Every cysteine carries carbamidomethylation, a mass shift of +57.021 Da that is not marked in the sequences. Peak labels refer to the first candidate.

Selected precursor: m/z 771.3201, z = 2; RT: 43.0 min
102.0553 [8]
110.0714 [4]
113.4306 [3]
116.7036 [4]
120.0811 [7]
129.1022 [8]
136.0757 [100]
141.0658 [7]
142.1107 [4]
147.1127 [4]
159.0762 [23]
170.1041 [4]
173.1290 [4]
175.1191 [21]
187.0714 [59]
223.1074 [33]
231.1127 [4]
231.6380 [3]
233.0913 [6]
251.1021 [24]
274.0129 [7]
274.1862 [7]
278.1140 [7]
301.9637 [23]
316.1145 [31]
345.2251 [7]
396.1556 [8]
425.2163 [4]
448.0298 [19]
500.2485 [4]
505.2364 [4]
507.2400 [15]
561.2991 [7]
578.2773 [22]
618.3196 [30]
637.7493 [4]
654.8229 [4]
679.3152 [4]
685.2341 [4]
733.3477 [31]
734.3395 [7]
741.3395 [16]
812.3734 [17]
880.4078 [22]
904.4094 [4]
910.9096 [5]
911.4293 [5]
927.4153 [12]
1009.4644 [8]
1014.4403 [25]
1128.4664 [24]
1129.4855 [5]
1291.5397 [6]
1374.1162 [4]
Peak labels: {"129.1022": "y1-H2O", "136.0757": "imm(Y)", "147.1127": "y1", "159.0762": "DA-CO internal", "187.0714": "DA internal", "223.1074": "a2", "233.0913": "b2-H2O", "251.1021": "b2", "278.1140": "YN internal", "396.1556": "b3-H2O", "507.2400": "y5", "578.2773": "y6", "741.3395": "y7", "812.3734": "y8", "1014.4403": "y10", "1291.5397": "y12"}
ID: YSYNSDAYAGDTSK
Match probability: 99%
Theoretical neutral mass: 1540.6318 Da | Mass error: -4.0 ppm | Share of listed intensity explained: 51% | Bond coverage: 7 of 13 | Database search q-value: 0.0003 | Measured neutral mass: 1540.626 Da | Stretches of unproven order: Y1-S2, Y3-N4, S5-D6, G10-S13

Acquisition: The material is from Arabidopsis thaliana. Sample details: strain: Columbia-0; genotype: wild type. Cleaved with trypsin. Instrument: Q Exactive HF, HCD.